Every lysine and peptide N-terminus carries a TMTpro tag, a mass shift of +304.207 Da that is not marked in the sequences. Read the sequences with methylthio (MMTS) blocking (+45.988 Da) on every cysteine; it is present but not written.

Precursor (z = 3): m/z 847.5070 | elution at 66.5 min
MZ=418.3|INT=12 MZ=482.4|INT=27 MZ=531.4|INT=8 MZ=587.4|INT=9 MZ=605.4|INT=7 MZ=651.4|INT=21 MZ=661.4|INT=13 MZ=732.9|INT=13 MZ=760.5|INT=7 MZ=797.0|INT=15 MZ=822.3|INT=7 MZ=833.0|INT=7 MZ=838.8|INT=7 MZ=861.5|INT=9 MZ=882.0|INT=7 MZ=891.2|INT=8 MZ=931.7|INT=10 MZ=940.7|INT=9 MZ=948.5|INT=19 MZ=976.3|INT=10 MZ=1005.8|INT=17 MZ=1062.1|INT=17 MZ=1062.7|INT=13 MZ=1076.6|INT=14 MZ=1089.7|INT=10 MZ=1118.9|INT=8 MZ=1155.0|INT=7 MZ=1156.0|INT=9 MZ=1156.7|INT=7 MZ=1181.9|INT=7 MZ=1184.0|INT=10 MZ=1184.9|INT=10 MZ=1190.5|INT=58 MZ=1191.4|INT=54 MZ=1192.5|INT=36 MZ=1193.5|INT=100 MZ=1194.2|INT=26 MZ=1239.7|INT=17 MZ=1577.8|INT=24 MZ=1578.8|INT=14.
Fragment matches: 418.3 b1; 482.4 b3++; 531.4 b2; 587.4 b5++; 651.4 b6++; 661.4 y7; 760.5 y8; 797.0 b8++; 861.5 y9; 882.0 b10-H2O++; 891.2 b10++; 931.7 b11-H2O++; 940.7 b11++; 948.5 y10; 976.3 b12++; 1005.8 y16++; 1062.1 y17++; 1076.6 y11; 1089.7 b15-H2O++; 1156.7 b5-NH3; 1184.0 b17++; 1239.7 y12; 1577.8 y15; 1578.8 y15 isotope
ID: IIKPLQYQSTVASGTVAR
Confidence: 99%
PTMs: only the fixed ones; Chemical formula: C102[13C]14H196N26[15N]4O32; Precursor error: +0.3 ppm; Matched intensity: 46%; Bond coverage: 12 of 17; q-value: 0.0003; Protein: Nucleolar GTP-binding protein 2 (GNL2, Q13823); Protein's organism: Homo sapiens; Measured neutral mass: 2539.499 Da

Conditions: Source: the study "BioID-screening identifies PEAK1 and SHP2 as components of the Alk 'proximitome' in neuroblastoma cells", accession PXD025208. Sampled organism(s): Homo sapiens. Sample details: strain: neuroblastoma cell line expressing inducible ALK-BirA*; material: cells; extract: streptavidin pull-down of biotinylated proteins. Digest: trypsin. MS instrument: Orbitrap Fusion Lumos | fragmentation: CID. Low-resolution MS/MS; allow 0.5 m/z on fragment masses.